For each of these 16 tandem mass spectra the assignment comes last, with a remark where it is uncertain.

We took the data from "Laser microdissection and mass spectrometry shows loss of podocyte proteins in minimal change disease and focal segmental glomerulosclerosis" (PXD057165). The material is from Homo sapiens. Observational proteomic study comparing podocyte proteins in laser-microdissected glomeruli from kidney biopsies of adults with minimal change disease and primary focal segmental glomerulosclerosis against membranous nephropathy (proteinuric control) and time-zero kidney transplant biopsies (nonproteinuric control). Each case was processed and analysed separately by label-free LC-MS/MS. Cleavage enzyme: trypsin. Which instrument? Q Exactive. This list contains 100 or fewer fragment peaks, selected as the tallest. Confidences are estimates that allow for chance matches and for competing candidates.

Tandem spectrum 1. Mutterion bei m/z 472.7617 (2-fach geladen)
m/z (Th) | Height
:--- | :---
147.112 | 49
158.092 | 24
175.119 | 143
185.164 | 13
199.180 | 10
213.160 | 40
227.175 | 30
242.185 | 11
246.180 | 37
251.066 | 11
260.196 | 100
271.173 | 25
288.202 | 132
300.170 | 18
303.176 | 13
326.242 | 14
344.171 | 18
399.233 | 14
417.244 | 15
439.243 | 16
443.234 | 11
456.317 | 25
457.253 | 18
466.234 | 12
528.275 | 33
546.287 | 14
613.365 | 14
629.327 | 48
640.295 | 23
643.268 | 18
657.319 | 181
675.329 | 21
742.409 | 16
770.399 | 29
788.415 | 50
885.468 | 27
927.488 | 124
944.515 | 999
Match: RLEEELR (probable)
Molecular formula: C39H69N13O14 | Order not shown by the fragments: none
Fragment annotation:
944.52  precursor
657.32  b5
175.12  y1
288.20  y2
788.42  y6
629.33  a5
528.28  b4
770.40  b6
271.17  y2-NH3
158.09  y1-NH3
640.30  b5-NH3
675.33  y5
742.41  a6
417.24  y3
399.23  b3
546.29  y4

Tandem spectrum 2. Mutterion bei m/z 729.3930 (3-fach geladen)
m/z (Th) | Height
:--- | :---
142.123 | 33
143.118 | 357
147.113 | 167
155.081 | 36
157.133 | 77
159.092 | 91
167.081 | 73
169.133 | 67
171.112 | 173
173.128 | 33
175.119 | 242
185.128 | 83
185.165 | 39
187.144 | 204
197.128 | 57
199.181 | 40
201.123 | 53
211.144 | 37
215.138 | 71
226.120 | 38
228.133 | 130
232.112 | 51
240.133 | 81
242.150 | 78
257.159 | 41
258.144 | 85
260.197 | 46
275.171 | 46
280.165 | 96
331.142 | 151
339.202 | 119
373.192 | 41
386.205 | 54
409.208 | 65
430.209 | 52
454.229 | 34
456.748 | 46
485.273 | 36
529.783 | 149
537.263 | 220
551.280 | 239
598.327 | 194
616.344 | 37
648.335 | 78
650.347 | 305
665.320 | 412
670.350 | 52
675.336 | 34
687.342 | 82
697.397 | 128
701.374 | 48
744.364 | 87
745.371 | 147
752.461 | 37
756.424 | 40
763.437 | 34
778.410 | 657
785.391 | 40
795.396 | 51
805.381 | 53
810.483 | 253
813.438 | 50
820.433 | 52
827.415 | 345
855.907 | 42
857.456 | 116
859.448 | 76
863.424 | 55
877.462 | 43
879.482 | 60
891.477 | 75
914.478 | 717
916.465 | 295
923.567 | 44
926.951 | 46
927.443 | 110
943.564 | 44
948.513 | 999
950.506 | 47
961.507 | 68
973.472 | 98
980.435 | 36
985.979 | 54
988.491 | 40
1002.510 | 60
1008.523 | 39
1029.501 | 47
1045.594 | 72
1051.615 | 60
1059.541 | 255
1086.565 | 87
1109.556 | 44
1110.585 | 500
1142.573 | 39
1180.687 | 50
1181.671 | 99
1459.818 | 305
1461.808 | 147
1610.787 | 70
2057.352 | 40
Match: AVC[+57.0215]VLK[+14.0157]GDGPVQGIINFEQK (favoured); or AVC[+57.0215]VLKGD[+14.0157]GPVQGIINFEQK (outside chance)
The site of the modification is ambiguous.
Fragment annotation, taking the likeliest candidate:
948.51  y8
914.48  b9
778.41  y6
1110.59  b11
665.32  y5
143.12  a2
1059.54  y9-NH3
551.28  y4
171.11  b2
147.11  y1
331.14  b3
529.78  y9-H2O++
228.13  internal VQ
857.46  b8
258.14  y2-NH3
648.34  b13++
891.48  y7
169.13  internal PV-CO
197.13  internal PV
386.21  y3-H2O
430.21  b4
813.44  y15-H2O++
275.17  y2
257.16  y2-H2O
1008.52  y18++
155.08  internal GP

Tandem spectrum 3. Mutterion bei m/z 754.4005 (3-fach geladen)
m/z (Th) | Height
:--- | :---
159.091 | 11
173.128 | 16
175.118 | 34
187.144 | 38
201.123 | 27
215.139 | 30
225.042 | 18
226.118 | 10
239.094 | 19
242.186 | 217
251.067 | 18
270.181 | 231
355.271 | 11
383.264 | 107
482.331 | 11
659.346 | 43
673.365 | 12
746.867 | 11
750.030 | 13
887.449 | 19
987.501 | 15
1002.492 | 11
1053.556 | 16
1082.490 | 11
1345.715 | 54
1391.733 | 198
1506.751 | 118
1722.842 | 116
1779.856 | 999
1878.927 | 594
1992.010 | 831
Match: K[+27.9949]LLVGSEDYGRDLTGVQNLR (uncertain)
Fragment annotation:
1779.86  y16
1992.01  y18
1878.93  y17
270.18  b2
242.19  a2
1391.73  y12
1506.75  y13
1722.84  y15
383.26  b3
187.14  internal LT-CO
175.12  y1
215.14  internal LT
987.50  b18++
482.33  b4
355.27  a3

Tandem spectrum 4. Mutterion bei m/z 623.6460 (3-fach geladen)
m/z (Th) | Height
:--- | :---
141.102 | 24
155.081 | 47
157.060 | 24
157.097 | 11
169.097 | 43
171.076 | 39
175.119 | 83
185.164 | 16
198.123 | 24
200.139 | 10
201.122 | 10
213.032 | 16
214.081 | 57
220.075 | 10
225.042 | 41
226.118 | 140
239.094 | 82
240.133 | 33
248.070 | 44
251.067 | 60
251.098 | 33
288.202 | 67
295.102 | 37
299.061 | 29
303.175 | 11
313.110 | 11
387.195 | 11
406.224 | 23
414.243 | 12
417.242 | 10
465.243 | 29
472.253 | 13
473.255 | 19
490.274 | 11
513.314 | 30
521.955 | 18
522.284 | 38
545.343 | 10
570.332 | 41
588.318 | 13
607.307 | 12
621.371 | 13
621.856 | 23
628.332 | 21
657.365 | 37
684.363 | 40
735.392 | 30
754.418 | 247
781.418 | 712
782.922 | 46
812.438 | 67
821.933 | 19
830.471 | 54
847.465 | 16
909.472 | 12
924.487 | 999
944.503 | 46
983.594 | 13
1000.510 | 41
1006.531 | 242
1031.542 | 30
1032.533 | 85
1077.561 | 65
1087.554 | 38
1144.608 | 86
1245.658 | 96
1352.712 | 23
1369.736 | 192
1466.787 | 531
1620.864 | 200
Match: SC[+57.0215]GPPPQLSNGEVKEIR selected as M+1 (uncertain); or SC[+57.0215]GPPPQLSN[+0.9840]GEVKEIR (outside chance); or SC[+57.0215]GPPPQ[+0.9840]LSNGEVKEIR (outside chance)
The 1 Da shift has two readings: isotope or deamidation.
Fragment annotation, taking the likeliest candidate:
1466.79  y13
1620.86  y15
1369.74  y12
175.12  y1
288.20  y2
830.47  y7
944.50  y8
248.07  b2
522.28  y14+++ M+1
1031.54  y9
1352.71  y12-NH3
628.33  y11-NH3++
521.96  y14+++
545.34  y4
220.08  a2
417.24  y3

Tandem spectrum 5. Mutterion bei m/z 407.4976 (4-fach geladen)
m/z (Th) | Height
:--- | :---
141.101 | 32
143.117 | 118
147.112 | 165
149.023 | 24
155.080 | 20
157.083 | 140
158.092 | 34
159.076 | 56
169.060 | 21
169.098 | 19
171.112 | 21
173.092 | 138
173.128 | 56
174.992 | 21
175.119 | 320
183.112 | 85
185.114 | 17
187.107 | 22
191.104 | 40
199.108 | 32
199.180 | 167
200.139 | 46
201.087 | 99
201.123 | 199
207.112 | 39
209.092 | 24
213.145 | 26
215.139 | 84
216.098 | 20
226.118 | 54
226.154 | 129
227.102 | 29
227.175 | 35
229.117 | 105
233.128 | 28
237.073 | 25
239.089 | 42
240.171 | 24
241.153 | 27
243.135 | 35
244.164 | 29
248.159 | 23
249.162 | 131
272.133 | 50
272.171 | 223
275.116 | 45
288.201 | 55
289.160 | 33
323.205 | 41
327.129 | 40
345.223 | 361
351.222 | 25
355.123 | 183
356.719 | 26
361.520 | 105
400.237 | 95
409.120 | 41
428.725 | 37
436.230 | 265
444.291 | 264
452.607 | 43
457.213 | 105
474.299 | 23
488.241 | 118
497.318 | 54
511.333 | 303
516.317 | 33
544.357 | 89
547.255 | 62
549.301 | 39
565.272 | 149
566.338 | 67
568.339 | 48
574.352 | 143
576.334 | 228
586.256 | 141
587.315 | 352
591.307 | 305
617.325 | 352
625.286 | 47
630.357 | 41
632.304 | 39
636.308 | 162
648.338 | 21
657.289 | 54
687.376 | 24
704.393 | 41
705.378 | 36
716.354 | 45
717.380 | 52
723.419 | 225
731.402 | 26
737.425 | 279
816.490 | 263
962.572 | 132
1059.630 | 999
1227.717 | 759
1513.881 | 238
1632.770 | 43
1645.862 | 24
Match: LSAKPAPPK[+14.0157]PEPRPK (favoured); or LSAKPAPPKPE[+14.0157]PRPK (outside chance)
The site of the modification is ambiguous.
Fragment annotation, taking the likeliest candidate:
1059.63  y9
1227.72  b12
1513.88  y14
723.42  y6
201.12  b2
147.11  y1
962.57  y8
249.16  b5++
226.15  y2-H2O
183.11  b2-H2O
173.13  a2
497.32  b5
568.34  b6
452.61  y12+++
244.16  y2

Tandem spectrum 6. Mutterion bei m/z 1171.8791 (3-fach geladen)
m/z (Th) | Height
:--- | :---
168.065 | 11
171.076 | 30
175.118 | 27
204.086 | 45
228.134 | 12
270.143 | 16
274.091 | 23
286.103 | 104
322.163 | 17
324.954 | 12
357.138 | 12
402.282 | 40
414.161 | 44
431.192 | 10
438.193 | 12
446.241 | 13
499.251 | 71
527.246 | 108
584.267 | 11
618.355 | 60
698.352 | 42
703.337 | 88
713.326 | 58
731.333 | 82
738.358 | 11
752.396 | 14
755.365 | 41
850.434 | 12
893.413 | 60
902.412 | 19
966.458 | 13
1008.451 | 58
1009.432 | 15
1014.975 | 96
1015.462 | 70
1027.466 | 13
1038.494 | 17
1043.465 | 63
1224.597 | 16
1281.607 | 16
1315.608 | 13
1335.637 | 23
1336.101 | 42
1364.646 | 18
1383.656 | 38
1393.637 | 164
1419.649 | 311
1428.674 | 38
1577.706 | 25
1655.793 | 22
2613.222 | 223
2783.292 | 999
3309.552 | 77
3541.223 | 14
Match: GFP[+15.9949]GDAGLP[+15.9949]GPP[+15.9949]GFLGPP[+15.9949]GP[+15.9949]AGTP[+15.9949]GQIDC[+57.0215]DTDVKR (outside chance); or GFP[+15.9949]GDAGLP[+15.9949]GPP[+15.9949]GFLGP[+15.9949]P[+15.9949]GPAGTP[+15.9949]GQIDC[+57.0215]DTDVKR (outside chance)
The site of the modification is ambiguous.
Fragment annotation, taking the likeliest candidate:
2783.29  y27
1419.65  y12
2613.22  y25
527.25  internal P[+15.9949]GQID
286.10  internal P[+15.9949]GD
1014.98  y19++
703.34  a8
731.33  b8
3309.55  y33
1043.47  y20++
893.41  y7
618.36  y5
713.33  b8-H2O
1008.45  y8
414.16  internal P[+15.9949]GDAG
402.28  y3
1428.67  b15
1383.66  y27-NH3++
171.08  internal P[+15.9949]G
175.12  y1
1577.71  y14
1335.64  y26++
1315.61  b14
357.14  internal P[+15.9949]GDA

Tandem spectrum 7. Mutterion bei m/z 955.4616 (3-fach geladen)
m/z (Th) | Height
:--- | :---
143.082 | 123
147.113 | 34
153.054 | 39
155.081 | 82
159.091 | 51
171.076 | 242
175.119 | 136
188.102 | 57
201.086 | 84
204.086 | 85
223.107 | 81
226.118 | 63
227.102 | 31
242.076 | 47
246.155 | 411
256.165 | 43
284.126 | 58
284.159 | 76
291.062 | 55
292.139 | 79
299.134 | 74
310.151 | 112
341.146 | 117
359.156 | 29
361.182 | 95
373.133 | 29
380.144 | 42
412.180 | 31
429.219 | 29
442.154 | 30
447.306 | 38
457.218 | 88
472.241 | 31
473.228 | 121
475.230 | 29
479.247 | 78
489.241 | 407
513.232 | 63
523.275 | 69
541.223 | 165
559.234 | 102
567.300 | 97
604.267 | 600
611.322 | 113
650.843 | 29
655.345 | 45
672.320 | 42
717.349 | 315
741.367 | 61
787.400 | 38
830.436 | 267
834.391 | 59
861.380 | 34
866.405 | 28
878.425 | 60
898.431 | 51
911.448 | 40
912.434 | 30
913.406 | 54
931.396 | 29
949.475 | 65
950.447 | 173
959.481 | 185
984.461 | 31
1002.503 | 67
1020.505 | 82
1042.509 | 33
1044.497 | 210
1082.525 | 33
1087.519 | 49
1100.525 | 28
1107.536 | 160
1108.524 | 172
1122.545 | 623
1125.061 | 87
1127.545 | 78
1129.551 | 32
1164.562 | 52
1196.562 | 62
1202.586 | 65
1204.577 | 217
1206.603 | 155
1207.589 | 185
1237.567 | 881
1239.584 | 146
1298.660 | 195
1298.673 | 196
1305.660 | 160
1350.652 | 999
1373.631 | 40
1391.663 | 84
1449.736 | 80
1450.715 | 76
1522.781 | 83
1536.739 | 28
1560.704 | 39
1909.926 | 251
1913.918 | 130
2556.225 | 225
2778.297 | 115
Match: no reliable match

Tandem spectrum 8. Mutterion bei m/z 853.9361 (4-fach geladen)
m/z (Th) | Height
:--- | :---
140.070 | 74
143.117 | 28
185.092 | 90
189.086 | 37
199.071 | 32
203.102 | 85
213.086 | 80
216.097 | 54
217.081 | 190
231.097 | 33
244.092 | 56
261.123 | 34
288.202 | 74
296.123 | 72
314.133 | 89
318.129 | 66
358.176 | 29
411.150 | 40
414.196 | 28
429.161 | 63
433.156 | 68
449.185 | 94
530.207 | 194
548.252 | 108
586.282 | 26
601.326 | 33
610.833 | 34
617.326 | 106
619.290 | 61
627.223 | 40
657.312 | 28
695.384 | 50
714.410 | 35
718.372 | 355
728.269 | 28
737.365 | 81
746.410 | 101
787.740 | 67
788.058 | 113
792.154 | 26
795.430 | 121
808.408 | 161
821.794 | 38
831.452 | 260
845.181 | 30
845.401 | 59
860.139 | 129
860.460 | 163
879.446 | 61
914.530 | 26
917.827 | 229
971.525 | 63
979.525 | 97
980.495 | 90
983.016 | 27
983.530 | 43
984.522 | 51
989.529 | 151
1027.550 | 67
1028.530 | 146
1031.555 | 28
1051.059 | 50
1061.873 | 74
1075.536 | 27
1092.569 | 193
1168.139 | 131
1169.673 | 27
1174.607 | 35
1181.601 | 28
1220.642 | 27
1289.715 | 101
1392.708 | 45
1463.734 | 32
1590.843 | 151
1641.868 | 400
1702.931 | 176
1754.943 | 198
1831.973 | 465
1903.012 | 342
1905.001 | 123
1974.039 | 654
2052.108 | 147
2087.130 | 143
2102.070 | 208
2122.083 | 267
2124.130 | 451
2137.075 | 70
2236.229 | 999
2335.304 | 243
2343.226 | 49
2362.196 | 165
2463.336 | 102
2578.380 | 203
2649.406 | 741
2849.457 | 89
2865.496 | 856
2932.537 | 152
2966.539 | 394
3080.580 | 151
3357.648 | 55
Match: ETTDTDTADQVIASFK[+14.0157]VLAGDKNFITAEELR (favoured)
Fragment annotation:
2236.23  y20
2865.50  y26
2649.41  y24
2966.54  y27
718.37  y6
831.45  y7
2335.30  y21
2578.38  y23
530.21  b5-H2O
1092.57  y9
217.08  internal TD
989.53  y27+++
2052.11  y18
1168.14  y21++
860.14  y23+++
617.33  y5
2463.34  y22
314.13  b3-H2O
2849.46  b27-H2O
203.10  a2
213.09  b2-H2O
288.20  y2
433.16  internal TDTD
318.13  internal TTD
429.16  b4-H2O
244.09  internal DQ
216.10  internal DQ-CO
1392.71  y12
821.79  y22+++
189.09  internal TD-CO
610.83  y10++
231.10  b2
1463.73  y13
199.07  internal TD-H2O
414.20  internal ADQV
1075.54  y9-NH3
1220.64  y10

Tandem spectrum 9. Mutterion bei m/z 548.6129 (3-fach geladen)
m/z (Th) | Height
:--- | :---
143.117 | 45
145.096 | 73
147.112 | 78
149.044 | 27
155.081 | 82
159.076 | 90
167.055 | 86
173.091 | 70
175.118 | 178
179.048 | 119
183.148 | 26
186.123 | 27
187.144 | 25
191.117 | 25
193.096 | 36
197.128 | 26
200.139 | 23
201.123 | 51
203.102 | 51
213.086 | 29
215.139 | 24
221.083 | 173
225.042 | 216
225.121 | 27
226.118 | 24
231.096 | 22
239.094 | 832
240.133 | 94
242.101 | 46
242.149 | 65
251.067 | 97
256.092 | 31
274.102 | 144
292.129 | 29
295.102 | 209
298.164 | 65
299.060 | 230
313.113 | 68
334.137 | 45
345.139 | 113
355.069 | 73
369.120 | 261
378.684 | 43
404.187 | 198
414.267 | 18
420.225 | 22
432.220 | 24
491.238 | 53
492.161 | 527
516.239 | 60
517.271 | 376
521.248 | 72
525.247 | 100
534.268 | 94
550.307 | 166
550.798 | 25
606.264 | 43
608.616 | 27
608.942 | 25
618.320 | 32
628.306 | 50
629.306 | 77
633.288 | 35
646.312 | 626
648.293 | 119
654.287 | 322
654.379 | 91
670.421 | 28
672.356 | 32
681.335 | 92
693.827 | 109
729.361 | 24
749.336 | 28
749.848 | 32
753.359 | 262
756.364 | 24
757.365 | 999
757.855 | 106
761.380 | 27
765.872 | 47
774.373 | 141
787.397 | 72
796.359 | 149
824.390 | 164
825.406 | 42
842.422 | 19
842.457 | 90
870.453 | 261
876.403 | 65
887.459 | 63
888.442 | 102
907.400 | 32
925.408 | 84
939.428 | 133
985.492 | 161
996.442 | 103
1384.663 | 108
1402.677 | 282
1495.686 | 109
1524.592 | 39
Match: LQEK[+14.0157]EDLQELNDR (uncertain); or LQE[+14.0157]KEDLQELNDR (outside chance); or LQEKE[+14.0157]DLQELNDR (outside chance); or LQEKED[+14.0157]LQELNDR (outside chance)
The site of the modification is ambiguous.
Fragment annotation, taking the likeliest candidate:
757.37  b6
646.31  y5
517.27  y4
1402.68  y11
870.45  b7
404.19  y3
175.12  y1
774.37  y6
1384.66  y11-H2O
842.46  a7
242.15  b2
887.46  y7
628.31  y5-H2O
765.87  y12++
378.68  y6-H2O++
225.12  b2-NH3
756.36  y6-H2O

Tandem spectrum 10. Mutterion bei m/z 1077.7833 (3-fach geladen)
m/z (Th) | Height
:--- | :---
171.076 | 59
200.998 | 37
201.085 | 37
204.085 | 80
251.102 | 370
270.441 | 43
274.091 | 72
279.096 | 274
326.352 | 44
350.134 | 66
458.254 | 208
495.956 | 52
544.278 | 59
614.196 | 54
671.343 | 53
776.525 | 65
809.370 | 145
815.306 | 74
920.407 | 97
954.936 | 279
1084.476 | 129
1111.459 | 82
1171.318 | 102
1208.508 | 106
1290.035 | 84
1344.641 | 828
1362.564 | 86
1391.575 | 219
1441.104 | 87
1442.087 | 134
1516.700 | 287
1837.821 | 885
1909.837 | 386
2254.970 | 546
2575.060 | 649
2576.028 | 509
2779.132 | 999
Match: DYATGFC[+57.0215]C[+57.0215]SC[+57.0215]VAGYTGN[+0.9840]GRQC[+57.0215]VAEGSPQR selected as M+2 (favoured)
Fragment annotation:
2779.13  y25
1837.82  y17
1344.64  y12
2575.06  y23
2254.97  y21
251.10  a2
1516.70  y14
954.94  y18++
279.10  b2
809.37  y15++
1084.48  y20++
815.31  b7
350.13  b3
544.28  y5
201.09  internal AE

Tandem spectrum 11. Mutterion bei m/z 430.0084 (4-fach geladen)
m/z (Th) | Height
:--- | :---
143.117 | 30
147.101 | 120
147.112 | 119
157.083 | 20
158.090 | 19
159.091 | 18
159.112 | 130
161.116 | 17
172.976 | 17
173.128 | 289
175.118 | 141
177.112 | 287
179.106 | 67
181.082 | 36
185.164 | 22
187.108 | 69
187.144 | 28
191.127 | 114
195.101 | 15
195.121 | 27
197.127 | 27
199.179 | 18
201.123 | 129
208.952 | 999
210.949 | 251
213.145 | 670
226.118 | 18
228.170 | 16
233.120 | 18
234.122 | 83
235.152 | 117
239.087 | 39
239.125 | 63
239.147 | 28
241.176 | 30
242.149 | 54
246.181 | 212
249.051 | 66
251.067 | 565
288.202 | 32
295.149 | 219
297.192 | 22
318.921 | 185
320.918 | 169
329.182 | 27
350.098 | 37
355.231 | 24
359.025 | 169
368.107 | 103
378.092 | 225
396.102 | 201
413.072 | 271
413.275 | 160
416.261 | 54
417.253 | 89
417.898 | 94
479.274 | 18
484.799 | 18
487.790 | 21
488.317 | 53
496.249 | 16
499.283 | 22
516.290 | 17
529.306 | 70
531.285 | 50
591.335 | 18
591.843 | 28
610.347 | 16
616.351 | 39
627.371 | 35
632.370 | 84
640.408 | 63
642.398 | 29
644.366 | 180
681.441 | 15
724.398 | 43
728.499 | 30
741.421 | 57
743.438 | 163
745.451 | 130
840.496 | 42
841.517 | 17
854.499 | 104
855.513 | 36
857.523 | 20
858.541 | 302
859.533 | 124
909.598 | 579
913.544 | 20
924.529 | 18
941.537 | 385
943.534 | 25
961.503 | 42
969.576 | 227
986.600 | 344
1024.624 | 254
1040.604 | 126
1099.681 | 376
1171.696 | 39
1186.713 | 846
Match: unassigned

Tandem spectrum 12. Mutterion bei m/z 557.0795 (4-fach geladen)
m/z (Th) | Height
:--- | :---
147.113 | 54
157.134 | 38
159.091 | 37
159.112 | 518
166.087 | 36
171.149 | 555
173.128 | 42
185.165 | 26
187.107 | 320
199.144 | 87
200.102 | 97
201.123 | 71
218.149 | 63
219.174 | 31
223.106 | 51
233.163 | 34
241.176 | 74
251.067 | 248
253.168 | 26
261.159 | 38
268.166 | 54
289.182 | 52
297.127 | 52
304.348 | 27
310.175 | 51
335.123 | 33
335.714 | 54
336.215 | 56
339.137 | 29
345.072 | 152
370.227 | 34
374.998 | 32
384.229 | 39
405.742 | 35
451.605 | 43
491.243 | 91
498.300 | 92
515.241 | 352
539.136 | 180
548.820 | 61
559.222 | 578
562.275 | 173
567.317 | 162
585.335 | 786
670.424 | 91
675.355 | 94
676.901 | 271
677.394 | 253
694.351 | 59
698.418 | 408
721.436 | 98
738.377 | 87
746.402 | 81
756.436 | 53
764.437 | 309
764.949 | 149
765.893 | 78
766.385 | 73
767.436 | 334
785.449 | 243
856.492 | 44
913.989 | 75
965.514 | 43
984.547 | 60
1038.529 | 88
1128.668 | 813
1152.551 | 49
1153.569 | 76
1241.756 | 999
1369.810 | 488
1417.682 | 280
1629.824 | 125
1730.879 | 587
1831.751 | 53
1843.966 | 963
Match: IRIDSLSAQLSQLQK[+14.0157]QLAAK (favoured)
Fragment annotation:
1241.76  y11
1128.67  y10
585.34  b5
1369.81  y12
698.42  b6
767.44  b7-H2O
764.44  y14++
676.90  y12-NH3++
785.45  b7
567.32  b5-H2O
200.10  internal AQ
498.30  b4
670.42  a6
201.12  y2-NH3
218.15  y2
984.55  b9
147.11  y1
289.18  y3
856.49  b8
384.23  b7-H2O++
253.17  b2-NH3

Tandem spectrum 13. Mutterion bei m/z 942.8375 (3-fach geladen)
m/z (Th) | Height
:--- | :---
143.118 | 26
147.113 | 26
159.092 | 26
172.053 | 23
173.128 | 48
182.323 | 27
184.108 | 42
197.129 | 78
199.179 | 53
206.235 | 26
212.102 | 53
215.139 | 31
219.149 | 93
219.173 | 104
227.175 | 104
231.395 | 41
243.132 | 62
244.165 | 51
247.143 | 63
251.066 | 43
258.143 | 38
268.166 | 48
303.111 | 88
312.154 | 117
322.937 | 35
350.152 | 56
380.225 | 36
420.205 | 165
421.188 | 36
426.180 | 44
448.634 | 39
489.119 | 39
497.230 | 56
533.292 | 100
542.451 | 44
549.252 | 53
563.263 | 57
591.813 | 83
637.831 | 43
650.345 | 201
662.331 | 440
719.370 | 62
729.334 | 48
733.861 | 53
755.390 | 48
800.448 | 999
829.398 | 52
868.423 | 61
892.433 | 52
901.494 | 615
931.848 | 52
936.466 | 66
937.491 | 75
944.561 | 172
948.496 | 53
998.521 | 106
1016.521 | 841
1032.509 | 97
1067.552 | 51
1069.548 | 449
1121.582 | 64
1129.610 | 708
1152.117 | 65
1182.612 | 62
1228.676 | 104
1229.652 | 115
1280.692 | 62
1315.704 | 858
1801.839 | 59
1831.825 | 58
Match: FVCAQLPNPVLESISVIDTPGILSGEK (secure)
Molecular formula: C127H208N30O40S | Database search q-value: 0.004 | Order not shown by the fragments: F1-V2, P7-V10, L11-I14, P20-I22, S24-E26
Fragment annotation:
800.45  y8
1315.70  y13
1016.52  y10
1129.61  y11
901.49  y9
1069.55  b10
662.33  b6
650.35  internal PNPVLE
420.21  y4
998.52  y10-H2O
227.18  internal IL
1228.68  y12
533.29  y5
219.15  a2
303.11  internal CAQ
197.13  internal PV
247.14  b2
243.13  internal LE
350.15  b3
549.25  b5
212.10  internal PN
199.18  internal IL-CO
268.17  internal PGI
184.11  internal PN-CO
258.14  y2-H2O
421.19  b4
215.14  internal LE-CO
147.11  y1

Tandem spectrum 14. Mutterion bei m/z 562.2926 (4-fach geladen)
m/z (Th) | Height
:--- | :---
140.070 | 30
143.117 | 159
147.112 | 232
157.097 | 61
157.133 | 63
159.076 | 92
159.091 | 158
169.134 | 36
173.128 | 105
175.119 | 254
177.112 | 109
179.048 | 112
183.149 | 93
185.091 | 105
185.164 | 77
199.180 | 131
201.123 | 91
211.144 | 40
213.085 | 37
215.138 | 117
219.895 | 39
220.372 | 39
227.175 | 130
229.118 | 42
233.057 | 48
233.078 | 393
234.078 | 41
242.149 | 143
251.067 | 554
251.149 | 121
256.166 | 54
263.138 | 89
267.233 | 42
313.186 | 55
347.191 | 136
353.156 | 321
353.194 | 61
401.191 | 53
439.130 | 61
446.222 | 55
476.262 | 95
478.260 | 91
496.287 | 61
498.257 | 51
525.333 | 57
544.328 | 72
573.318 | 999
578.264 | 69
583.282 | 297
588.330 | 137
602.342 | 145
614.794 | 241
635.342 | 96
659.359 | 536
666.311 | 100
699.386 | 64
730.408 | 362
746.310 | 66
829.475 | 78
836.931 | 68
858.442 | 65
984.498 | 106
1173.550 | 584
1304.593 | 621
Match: K[+14.0157]STDHPKYSDMIVAAIQAEK (uncertain)
Fragment annotation:
1304.59  b11
1173.55  b10
730.41  y7
583.28  b5
147.11  y1
242.15  internal VAA
588.33  y5
347.19  y3
829.48  y8
157.10  b3-H2O++
313.19  b3-H2O
446.22  b4
256.17  internal AAI

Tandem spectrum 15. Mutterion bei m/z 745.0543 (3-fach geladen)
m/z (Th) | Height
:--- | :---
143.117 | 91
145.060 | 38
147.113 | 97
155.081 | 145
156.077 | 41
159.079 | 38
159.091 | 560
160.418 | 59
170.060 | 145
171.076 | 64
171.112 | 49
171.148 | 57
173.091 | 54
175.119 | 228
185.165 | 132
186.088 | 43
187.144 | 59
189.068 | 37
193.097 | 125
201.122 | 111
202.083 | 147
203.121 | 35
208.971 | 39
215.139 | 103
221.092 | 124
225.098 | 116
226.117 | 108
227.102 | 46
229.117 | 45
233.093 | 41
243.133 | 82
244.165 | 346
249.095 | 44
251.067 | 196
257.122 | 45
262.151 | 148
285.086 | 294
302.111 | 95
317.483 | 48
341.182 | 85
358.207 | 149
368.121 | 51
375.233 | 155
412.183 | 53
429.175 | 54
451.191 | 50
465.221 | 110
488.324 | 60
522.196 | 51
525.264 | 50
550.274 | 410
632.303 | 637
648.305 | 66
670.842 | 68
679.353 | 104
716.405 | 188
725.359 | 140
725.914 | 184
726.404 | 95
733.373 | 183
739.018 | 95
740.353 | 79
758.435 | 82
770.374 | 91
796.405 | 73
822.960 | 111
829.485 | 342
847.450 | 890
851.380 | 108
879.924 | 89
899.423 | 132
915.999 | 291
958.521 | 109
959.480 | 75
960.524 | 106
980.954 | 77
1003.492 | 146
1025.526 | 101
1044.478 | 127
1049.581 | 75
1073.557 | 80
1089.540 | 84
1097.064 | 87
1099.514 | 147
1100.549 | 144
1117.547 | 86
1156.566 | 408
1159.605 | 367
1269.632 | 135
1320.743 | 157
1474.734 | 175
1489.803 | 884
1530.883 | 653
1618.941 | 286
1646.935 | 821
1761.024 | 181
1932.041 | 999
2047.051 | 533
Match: WDTGENPIYK[+14.0157]SAVTTVVNPK (favoured)
Fragment annotation:
1932.04  y18
1530.88  y14
159.09  imm W
2047.05  y19
244.17  y2
916.00  y17++
1320.74  y12
358.21  y3
822.96  y15++
147.11  y1
302.11  b2
879.92  b16-H2O++
341.18  y3-NH3
758.44  y7

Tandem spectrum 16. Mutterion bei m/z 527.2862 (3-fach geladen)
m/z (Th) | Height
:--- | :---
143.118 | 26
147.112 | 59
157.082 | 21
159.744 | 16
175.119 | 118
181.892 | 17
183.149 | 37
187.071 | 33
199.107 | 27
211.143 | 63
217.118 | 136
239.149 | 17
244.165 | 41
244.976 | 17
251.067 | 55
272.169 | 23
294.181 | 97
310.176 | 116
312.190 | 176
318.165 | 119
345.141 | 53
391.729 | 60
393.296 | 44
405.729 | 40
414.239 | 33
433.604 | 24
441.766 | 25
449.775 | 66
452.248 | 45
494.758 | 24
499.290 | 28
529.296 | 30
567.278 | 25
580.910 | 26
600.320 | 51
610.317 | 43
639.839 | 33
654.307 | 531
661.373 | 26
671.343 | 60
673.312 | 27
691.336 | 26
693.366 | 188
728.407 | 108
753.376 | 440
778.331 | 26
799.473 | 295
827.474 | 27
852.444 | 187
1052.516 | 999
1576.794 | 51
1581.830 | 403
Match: VRKN[+0.9840]TQVVSDAAYK (probable)
Molecular formula: C68H114N20O23 | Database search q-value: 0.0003 | Order not shown by the fragments: V1-N4, T5-Q6
Fragment annotation:
654.31  y6
753.38  y7
799.47  a7
852.44  y8
310.18  y2
728.41  b6
147.11  y1
345.14  internal N[+0.9840]TQ
600.32  b11++
452.25  y4
405.73  b7-NH3++
414.24  b7++
499.29  b4
827.47  b7
567.28  y5
239.15  b2-NH3